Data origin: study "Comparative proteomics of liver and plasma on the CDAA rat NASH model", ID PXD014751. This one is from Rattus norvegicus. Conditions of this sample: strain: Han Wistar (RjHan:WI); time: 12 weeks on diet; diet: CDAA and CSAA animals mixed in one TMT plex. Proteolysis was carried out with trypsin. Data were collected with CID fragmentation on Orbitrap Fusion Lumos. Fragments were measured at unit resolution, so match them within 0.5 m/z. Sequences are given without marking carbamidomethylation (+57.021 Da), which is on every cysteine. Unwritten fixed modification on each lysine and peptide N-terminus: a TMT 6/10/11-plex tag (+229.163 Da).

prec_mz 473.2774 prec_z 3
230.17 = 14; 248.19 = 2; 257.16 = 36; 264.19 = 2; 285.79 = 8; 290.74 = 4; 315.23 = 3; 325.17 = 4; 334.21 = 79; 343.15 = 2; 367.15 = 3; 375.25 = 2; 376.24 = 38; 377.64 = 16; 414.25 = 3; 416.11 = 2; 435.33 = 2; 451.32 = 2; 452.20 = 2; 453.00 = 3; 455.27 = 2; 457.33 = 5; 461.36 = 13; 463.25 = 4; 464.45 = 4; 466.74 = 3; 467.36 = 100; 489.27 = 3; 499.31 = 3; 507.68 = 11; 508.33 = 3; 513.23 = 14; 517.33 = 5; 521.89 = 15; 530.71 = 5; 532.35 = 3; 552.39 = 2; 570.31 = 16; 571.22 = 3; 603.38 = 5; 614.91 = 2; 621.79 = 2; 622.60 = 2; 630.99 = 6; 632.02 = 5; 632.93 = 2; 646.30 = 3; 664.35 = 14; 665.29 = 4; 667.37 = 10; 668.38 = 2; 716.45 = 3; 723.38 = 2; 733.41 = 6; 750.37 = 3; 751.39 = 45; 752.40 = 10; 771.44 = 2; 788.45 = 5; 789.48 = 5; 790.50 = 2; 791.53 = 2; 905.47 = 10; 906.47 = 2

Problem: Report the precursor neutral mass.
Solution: The calculation (m/z − 1.00728) × 3 returns 1416.810 Da.

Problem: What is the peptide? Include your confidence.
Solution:
- SLSFSPGHK (99%)

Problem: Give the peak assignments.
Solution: y2++ 257.16; y3++ 285.79; y4++ 334.21; y1+ 376.24; y5++ 377.64; precursor-H2O+++ 467.36; a3+ 489.27; b3-H2O+ 499.31; y2+ 513.23; b3+ 517.33; b8++ 521.89; y3+ 570.31; y3+ M+1 571.22; b4-H2O+ 646.30; b4+ 664.35; b4+ M+1 665.29; y4+ 667.37; y4+ M+1 668.38; b5-H2O+ 733.41; b5+ 751.39; b5+ M+1 752.40; b7+ 905.47; b7+ M+1 906.47

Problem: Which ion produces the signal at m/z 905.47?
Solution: m/z 905.47 is assigned as b7+, that is, the first 7 residues (SLSFSPG), charge 1+.

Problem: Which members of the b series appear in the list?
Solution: b3, b4, b5, b7 and b8.

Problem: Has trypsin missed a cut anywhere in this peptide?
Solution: None.